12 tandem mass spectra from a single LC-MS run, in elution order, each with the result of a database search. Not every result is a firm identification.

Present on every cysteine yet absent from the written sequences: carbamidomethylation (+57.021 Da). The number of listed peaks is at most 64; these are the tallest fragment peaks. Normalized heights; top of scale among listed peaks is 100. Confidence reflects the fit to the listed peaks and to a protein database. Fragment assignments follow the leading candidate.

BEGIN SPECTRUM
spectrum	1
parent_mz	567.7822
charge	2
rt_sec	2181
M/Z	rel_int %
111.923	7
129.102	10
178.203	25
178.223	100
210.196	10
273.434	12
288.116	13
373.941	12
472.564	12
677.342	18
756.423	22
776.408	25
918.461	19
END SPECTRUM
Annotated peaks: 677.34 = y4, 776.41 = y5 +V, 288.12 = b3 +TDA
Best match: TDAAVEMK(gg)R
Assignment confidence: 0.90
Runners-up: none
Error: -0.1 ppm; Protein match: Drebrin (DBN1, Q16643); Residues: 166-174; Precursor neutral mass: 1133.550 Da

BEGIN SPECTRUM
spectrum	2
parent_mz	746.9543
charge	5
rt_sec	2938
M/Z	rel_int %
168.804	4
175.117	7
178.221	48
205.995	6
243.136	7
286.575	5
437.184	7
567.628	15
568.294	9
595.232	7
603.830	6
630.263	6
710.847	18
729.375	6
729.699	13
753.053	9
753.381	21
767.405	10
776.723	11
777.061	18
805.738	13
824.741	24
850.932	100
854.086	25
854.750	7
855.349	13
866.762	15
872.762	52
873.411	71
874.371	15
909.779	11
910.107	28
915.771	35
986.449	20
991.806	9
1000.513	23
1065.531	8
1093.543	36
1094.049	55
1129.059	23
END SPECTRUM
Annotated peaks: 175.12 = y1 +R, 850.93 = y14^2+, 567.63 = y14^3+, 1000.51 = y16^2+ +GK(gg), 1093.54 = y18^2+ +GE, 729.38 = y18^3+, 1129.06 = y19^2+ +A, 753.05 = y19^3+, 776.72 = y20^3+ +A, 805.74 = y21^3+ +S, 824.74 = y22^3+ +G, 872.76 = y24^3+ +GS, 915.77 = y25^3+ +E, 986.45 = b10, 855.35 = b9-H2O, 243.14 = int. LE, 753.38 = y19^3+ isotope, 777.06 = y20^3+ isotope, 1094.05 = y18^2+ isotope
Best match: EPTSSEQGGLEGSGSAAGEGK(gg)PALSEEERQEQTKR
Assignment confidence: 0.90
Runners-up: none
Error: +1.0 ppm; Protein match: UBX domain-containing protein 1 (UBXN1, Q04323); Residues: 63-97; Precursor neutral mass: 3729.735 Da

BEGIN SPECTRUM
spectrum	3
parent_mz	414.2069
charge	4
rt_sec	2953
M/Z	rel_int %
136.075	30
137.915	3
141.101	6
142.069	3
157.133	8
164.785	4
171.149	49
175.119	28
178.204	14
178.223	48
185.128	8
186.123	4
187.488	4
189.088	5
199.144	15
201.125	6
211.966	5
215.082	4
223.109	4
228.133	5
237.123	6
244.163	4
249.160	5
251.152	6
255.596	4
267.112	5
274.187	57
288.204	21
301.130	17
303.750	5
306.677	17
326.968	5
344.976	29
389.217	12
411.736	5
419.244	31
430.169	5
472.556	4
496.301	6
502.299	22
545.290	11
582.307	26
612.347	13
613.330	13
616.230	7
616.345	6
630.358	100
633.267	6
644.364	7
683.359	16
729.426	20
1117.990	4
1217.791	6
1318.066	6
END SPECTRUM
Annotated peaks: 175.12 = y1 +R, 288.20 = y2 +L, 419.24 = y3 +M, 582.31 = y4 +Y, 683.36 = y5 +T, 249.16 = a2, 136.08 = imm(Y)
Best match: LYHEADK(gg)TYMLR
Assignment confidence: 0.90
Runners-up: none
Error: +0.3 ppm; Protein match: TIP41-like protein (TIPRL, O75663); Residues: 201-212; Precursor neutral mass: 1652.798 Da

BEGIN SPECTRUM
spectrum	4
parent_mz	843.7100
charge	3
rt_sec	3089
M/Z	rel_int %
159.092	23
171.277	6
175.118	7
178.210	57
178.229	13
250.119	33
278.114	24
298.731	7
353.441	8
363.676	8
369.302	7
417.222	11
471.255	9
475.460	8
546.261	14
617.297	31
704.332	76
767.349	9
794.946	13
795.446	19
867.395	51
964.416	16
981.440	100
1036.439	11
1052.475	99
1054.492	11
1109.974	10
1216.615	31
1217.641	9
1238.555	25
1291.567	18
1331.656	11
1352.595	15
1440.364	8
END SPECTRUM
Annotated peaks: 175.12 = y1 +R, 417.22 = y3 +QN, 546.26 = y4 +E, 617.30 = y5 +A, 704.33 = y6 +S, 867.40 = y7 +Y, 981.44 = y8 +N, 1052.48 = y9 +A, 1238.56 = y10 +W, 1352.60 = y11 +N, 278.11 = b2 +NY, 1291.57 = b10, 964.42 = y8-NH3, 250.12 = a2, 159.09 = imm(W)
Best match: NYNK(gg)QASEQNWANYSAEQNR
Assignment confidence: 0.99
Runners-up: none
Error: +0.7 ppm; Protein match: Gap junction alpha-1 protein (GJA1, P17302); Residues: 300-319; Precursor neutral mass: 2528.108 Da

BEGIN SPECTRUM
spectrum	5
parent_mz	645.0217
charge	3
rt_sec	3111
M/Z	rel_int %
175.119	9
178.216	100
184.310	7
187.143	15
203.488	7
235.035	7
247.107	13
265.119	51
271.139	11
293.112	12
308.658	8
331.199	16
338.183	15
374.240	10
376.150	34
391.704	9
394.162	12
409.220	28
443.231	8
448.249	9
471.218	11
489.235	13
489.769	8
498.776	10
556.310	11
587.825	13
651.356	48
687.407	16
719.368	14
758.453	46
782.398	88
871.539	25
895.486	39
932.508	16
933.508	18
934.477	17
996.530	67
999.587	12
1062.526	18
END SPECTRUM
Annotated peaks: 374.24 = y3 +NLK, 687.41 = y5 +K(gg)A, 758.45 = y6 +A, 871.54 = y7 +L, 999.59 = y8 +Q, 556.31 = b5, 719.37 = b6 +Y, 934.48 = b8 +SQ, 1062.53 = b9 +Q
Best match: KEAINYSQQLAK(gg)ANLK
Assignment confidence: 0.90
Runners-up: none
Error: +0.2 ppm; Protein match: Centrosomal protein of 290 kDa (CEP290, O15078); Residues: 724-739; Precursor neutral mass: 1932.043 Da

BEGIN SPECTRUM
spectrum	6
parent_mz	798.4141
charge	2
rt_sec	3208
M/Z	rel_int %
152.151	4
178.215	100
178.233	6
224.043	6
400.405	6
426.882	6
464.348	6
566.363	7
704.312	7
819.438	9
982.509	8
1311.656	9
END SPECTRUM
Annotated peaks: 819.44 = y7, 982.51 = y8 +Y, 1311.66 = y10 +SK(gg)
Best match: NAVSK(gg)YTMALQQK
Assignment confidence: 0.90
Runners-up: none
Error: -0.0 ppm; Protein match: Anaphase-promoting complex subunit 7 (ANAPC7, Q9UJX3); Residues: 61-73; Precursor neutral mass: 1594.814 Da

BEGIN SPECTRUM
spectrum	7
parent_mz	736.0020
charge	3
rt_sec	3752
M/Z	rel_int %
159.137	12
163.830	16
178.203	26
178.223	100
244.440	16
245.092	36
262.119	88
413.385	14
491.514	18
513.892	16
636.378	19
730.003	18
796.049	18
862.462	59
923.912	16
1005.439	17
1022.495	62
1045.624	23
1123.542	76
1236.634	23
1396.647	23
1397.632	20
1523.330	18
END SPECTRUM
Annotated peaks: 862.46 = y7, 1022.50 = y8 +C, 1123.54 = y9 +T, 1236.63 = y10 +L, 1396.65 = y11 +C, 262.12 = b2 +FN, 245.09 = b2-NH3, 730.00 = p-H2O^3+
Best match: FNVDGNYCLTCGSDK(gg)TLK
Assignment confidence: 0.85
Runners-up: none
Error: +0.5 ppm; Protein match: WD repeat domain-containing protein 83 (WDR83, Q9BRX9); Residues: 33-50; Precursor neutral mass: 2204.984 Da

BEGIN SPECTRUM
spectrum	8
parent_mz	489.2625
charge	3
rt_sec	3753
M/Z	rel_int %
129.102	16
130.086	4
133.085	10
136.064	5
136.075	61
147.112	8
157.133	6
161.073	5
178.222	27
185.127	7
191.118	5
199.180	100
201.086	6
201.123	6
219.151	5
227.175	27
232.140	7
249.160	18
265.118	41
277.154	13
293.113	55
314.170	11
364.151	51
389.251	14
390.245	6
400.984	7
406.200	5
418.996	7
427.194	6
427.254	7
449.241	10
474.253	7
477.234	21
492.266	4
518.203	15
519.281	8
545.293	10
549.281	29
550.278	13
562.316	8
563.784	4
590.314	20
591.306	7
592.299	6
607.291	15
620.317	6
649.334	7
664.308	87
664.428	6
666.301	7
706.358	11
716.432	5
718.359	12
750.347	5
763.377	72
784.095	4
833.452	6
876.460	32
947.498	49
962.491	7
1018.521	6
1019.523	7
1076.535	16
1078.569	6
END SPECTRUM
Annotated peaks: 147.11 = y1 +K, 389.25 = y2 +K(gg), 549.28 = y3 +C, 664.31 = y4 +D, 763.38 = y5 +V, 876.46 = y6 +L, 947.50 = y7 +A, 474.25 = y7^2+, 1076.54 = y8 +E, 227.18 = b2 +LL, 519.28 = b4 +YE, 590.31 = b5 +A, 129.10 = y1-H2O, 130.09 = y1-NH3, 199.18 = a2, 157.13 = int. AL-CO, 185.13 = int. AL, 201.09 = int. EA, 249.16 = int. LY-CO, 265.12 = int. YE-CO, 277.15 = int. LY, 293.11 = int. YE, 314.17 = int. EAL, 364.15 = int. YEA, 406.20 = int. LYE, 477.23 = int. LYEA, 518.20 = int. DCK(gg), 136.08 = imm(Y)
Best match: LLYEALVDCK(gg)K
Assignment confidence: 0.99
Runners-up: none
Error: +0.7 ppm; Protein match: Eukaryotic translation initiation factor 3 subunit M (EIF3M, Q7L2H7); Residues: 167-177; Precursor neutral mass: 1464.766 Da

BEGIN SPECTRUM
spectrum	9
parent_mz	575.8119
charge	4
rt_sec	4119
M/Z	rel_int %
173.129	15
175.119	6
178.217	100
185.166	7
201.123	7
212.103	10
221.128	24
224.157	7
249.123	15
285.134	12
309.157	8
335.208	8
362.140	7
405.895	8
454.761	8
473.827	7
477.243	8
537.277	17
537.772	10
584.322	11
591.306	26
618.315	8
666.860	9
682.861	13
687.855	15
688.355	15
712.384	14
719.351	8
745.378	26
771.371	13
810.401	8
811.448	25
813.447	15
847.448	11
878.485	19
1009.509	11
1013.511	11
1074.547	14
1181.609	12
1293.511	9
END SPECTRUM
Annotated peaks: 175.12 = y1 +R, 719.35 = y6, 847.45 = y7 +K, 537.28 = y9^2+ +PE, 687.86 = y12^2+ +VTT, 201.12 = b2 +SI, 813.45 = b7, 454.76 = b8-H2O^2+, 173.13 = a2, 688.36 = y12^2+ isotope
Best match: SIAK(gg)ADLIVTTPEKWDGVSR
Assignment confidence: 0.90
Runners-up: none
Error: +0.6 ppm; Protein match: Activating signal cointegrator 1 complex subunit 3 (ASCC3, Q8N3C0); Residues: 1417-1436; Precursor neutral mass: 2299.218 Da

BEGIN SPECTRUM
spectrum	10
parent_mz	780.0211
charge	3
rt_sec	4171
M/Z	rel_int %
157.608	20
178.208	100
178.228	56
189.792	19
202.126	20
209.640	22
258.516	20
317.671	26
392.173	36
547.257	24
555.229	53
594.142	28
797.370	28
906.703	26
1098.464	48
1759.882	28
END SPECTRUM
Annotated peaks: 392.17 = y3 +CGR, 555.23 = y4 +Y, 797.37 = y5 +K(gg), 1098.46 = y8 +DDA
Best match: MKELFFEDSIDDAK(gg)YCGR
Assignment confidence: 0.60
Runners-up: none
Precursor neutral mass: 2337.041 Da

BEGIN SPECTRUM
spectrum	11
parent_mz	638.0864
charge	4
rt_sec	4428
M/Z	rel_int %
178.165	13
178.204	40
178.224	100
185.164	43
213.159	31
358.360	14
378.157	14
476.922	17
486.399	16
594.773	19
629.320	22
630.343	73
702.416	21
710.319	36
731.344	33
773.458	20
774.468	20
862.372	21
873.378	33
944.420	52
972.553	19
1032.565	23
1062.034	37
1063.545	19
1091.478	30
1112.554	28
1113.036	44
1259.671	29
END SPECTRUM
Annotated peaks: 702.42 = y5, 773.46 = y6 +A, 972.55 = y8 +AQ, 1062.03 = y19^2+, 1112.55 = y20^2+ +T, 213.16 = b2 +IV, 185.16 = a2
Best match: IVITGDADIDHDQALAQAIK(gg)EAK
Assignment confidence: 0.80
Runners-up: IVITGDADIDHDQALAQAIKEAK(gg) (0.05)
Same sequence; the site is what is uncertain.
Protein match: Band 4.1-like protein 3 (EPB41L3, Q9Y2J2); Residues: 1039-1061; Precursor neutral mass: 2548.316 Da

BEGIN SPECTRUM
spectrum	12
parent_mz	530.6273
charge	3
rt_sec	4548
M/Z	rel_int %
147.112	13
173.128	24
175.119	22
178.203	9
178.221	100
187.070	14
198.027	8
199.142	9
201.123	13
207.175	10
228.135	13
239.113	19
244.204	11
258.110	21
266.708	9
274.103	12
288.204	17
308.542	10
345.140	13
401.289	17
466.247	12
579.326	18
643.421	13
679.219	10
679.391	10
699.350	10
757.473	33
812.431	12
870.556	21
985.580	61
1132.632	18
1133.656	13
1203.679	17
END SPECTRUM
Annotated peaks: 175.12 = y1 +R, 288.20 = y2 +I, 401.29 = y3 +L, 643.42 = y4 +K(gg), 757.47 = y5 +N, 870.56 = y6 +I, 985.58 = y7 +D, 1132.63 = y8 +F, 1203.68 = y9 +A, 201.12 = b2 +LS, 173.13 = a2, 187.07 = int. GE, 228.14 = int. IN, 258.11 = int. GEA, 274.10 = int. SGE, 345.14 = int. SGEA
Best match: LSGEAFDINK(gg)LIR
Assignment confidence: 0.99
Runners-up: none
Error: +1.7 ppm; Protein match: Gem-associated protein 5 (GEMIN5, Q8TEQ6); Residues: 515-527; Precursor neutral mass: 1588.860 Da

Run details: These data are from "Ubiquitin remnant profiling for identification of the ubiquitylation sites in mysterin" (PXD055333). The sample was sourced from Homo sapiens. Experimental condition: strain: HEK293T; material: cells; genotype: mysterin RZ finger mutant (H4509A) overexpression; extract: K-ε-GG ubiquitin remnant peptide enrichment. Proteolysis: trypsin. Precursors were fragmented using HCD; instrument: Orbitrap Fusion Lumos.